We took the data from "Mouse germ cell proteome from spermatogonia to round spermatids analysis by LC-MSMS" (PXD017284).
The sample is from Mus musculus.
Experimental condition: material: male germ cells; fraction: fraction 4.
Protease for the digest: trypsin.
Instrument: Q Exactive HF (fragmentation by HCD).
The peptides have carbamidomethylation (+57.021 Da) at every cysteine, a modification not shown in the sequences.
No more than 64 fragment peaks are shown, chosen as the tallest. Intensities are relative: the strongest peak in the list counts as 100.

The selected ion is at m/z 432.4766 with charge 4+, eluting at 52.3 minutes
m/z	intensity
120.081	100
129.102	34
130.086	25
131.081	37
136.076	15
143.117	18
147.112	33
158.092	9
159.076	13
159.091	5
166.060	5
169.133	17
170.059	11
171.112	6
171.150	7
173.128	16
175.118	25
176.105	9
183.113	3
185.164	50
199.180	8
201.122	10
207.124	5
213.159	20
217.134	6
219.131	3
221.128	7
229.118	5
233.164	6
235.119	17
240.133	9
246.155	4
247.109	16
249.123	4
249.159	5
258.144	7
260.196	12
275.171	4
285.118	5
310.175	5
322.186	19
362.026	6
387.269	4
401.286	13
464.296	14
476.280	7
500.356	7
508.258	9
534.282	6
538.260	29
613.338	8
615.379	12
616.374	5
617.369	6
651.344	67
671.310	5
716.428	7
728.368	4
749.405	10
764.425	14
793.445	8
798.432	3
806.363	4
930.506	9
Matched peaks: 147.11 (y1); 260.20 (y2); 793.45 (y7); 930.51 (y8); 534.28 (y9++); 159.08 (b2); 129.10 (y1-H2O); 130.09 (y1-NH3); 617.37 (y5-H2O); 285.12 (b4-H2O); 131.08 (a2); 240.13 (internal GSL-H2O); 258.14 (internal GSL); 120.08 (immonium F)
Sequence: SAGSLFPHHGTFEVIK
Chance of being right: 90%
Modifications: none; Calculated mass: 1725.8839 Da; Explained intensity: 35%; Bonds covered: 6 of 15; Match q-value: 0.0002; From protein: Mediator of RNA polymerase II transcription subunit 17 (Med17, Q8VCD5); Protein's organism: Mus musculus; Precursor neutral mass: 1725.877 Da; Stretches of unproven order: S1-A2, G3-P7, G10-V14